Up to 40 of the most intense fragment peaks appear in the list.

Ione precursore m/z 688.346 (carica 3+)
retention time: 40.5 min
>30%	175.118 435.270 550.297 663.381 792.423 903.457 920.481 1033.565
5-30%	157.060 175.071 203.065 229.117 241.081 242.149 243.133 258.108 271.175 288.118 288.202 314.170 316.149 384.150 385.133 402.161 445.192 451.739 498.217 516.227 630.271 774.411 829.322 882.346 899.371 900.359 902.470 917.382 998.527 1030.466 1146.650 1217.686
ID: SDLEANSEALIQEIDFLR (confidence 99%)
Theoretical neutral mass: 2062.0219 Da
Neutral mass: 2062.016 Da
Identified fragments:
175.118  y1
288.202  y2
435.270  y3
550.297  y4
663.381  y5
792.423  y6
920.481  y7
1033.565  y8
1146.650  y9
1217.686  y10
774.411  y13^2+
203.065  b2
316.149  b3
445.192  b4
516.227  b5
630.271  b6
917.382  b9
1030.466  b10
271.175  y2-NH3
902.470  y7-H2O
903.457  y7-NH3
451.739  y7-H2O^2+
498.217  b5-H2O
829.322  b8-NH3
899.371  b9-H2O
900.359  b9-NH3
175.071  a2
229.117  int. DL
242.149  int. IQ
243.133  int. LE
258.108  int. QE
288.118  int. SEA
314.170  int. LEA
402.161  int. EANS

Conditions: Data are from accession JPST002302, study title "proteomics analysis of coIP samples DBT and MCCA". The sample was sourced from Mus musculus. Peptides were generated by digestion with trypsin. Acquisition details: instrument Q Exactive, fragmentation HCD.